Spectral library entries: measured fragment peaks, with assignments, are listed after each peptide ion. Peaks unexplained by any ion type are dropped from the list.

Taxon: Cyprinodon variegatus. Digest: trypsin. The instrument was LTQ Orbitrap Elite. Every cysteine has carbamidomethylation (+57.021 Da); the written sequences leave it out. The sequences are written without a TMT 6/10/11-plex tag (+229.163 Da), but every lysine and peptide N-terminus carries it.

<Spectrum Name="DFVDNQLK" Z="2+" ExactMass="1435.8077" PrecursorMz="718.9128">
<mz>101.071 120.081 230.170 345.197 376.275 464.270 489.362 492.266 563.337 591.333 600.391 617.415 706.361 731.459 792.408 820.404 846.485 920.466 945.555 948.461 1033.545 1061.542</mz>
<intensity>2 4 100 38 19 19 7 23 5 8 2 5 29 9 3 14 8 6 2 13 4 3</intensity>
<ion>"Imm-Q" "Imm-F" "cleaved tag" "b1" "y1" "a2" "y2" "b2" "a3" "b3" "y3-17" "y3" "b4" "y4" "a5" "b5" "y5" "a6" "y6" "b6" "a7" "b7"</ion>
</Spectrum>
Probability correct: 99%

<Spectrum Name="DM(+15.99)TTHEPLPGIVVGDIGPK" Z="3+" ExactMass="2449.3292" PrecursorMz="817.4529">
<mz>110.071 230.170 268.166 270.181 317.201 365.219 367.233 376.275 407.191 473.329 530.349 593.278 630.328 643.434 666.334 676.316 694.327 758.458 767.387 803.387 815.480 831.387 896.427 914.548 932.433 960.430 993.480 1013.616 1057.481 1106.565 1170.552 1280.764 1324.635</mz>
<intensity>35 100 45 5 9 7 17 34 10 40 69 11 34 44 5 12 36 9 21 64 58 61 77 35 27 78 64 8 81 8 41 7 19</intensity>
<ion>"Imm-H" "cleaved tag" "LPG internal" "GIV internal" "a1" "PLPG internal" "PGIV internal" "y1" "b5-18^2+" "y2" "y3" "b3" "b4-64" "y4" "a4" "b4-18" "b4" "y5" "b5-64" "a5" "y6" "b5" "b6-64" "y7" "a6" "b6" "b7-64" "y8" "b7" "b8-64" "b8" "y11" "b10"</ion>
</Spectrum>
Probability correct: 99%

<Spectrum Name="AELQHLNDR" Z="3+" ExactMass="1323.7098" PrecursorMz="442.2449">
<mz>101.071 102.055 110.071 112.087 157.109 158.093 175.119 200.140 223.156 228.135 230.171 251.151 273.120 273.213 290.147 301.208 327.671 387.163 396.219 402.255 404.189 430.251 515.339 517.274 543.335 643.400 654.332 671.394 765.362 782.397</mz>
<intensity>12 3 75 5 3 6 45 2 10 5 24 6 7 8 6 26 4 8 4 22 22 100 12 51 40 8 22 32 8 5</intensity>
<ion>"Imm-Q" "Imm-E" "Imm-H" "Imm-R-17" "y1-18" "y1-17" "y1" "LN-28 internal" "HL-28 internal" "LN internal" "cleaved tag" "HL internal" "y2-17" "a1" "y2" "b1" "y5^2+" "y3-17" "b5-17^2+" "a2" "y3" "b2" "a3" "y4" "b3" "a4" "y5" "b4" "y6-17" "y6"</ion>
</Spectrum>
Probability correct: 99%

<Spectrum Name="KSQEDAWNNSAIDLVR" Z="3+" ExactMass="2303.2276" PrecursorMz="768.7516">
<mz>158.092 159.091 175.119 185.165 201.124 213.160 229.093 229.118 230.170 257.161 273.120 274.188 294.217 300.155 337.733 370.245 387.188 485.271 502.299 515.287 559.432 587.428 615.382 686.419 773.451 802.515 870.466 887.494 903.563 931.554 950.973 984.508 1001.538 1046.586 1187.617 1241.634 1258.653 1275.703 1303.704 1373.669 1417.747 1514.762 1531.787 1590.829 1618.819 1671.851 1672.840 2304.235</mz>
<intensity>1 15 15 2 1 1 2 4 13 4 1 3 2 2 2 2 1 2 5 1 4 3 4 5 8 6 2 9 11 8 1 3 14 100 4 1 10 14 11 3 14 2 8 2 4 1 2 5</intensity>
<ion>"y1-17" "Imm-W" "y1" "LV-28 internal" "ID-28 internal" "LV internal" "NN internal" "ID internal" "cleaved tag" "y2-17" "NSA internal" "y2" "b1^2+" "AID internal" "b2^2+" "y3-17" "SAID internal" "y4-17" "y4" "b5-17^2+" "a1" "b1" "y5" "y6" "y7" "b3" "y8-17" "y8" "a4" "b4" "b13-17^2+" "y9-17" "y9" "b5" "y10" "y11-17" "y11" "a7" "b7" "y12" "b8" "b9-17" "b9" "a10" "b10" "b11-18" "b11-17" "precursor"</ion>
</Spectrum>
Probability correct: 99%